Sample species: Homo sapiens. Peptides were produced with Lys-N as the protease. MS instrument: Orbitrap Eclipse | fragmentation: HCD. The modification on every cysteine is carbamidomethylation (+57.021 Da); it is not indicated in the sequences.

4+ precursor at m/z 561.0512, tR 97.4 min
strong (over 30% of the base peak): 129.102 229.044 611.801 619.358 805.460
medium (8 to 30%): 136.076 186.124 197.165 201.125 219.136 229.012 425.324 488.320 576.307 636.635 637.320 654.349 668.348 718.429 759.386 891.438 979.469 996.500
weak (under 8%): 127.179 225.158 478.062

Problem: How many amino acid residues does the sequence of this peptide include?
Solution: Peptide length = 20 residues.

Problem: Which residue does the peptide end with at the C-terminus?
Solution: Serine, symbol S.

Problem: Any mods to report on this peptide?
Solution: No, none.

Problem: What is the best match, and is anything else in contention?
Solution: KILSSDDYGKDLTSVMRLLS
Conf.: 99%

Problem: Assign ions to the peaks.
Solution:
136.076,Imm-Y
186.124,internal-GK
201.125,y2-H2O
219.136,y2
225.158,b2-NH3
488.320,y4
611.801,b11++
619.358,y5
637.320,b17+++
668.348,b12++
718.429,y6
759.386,b7
805.460,y7
891.438,y16-H2O++
979.469,b9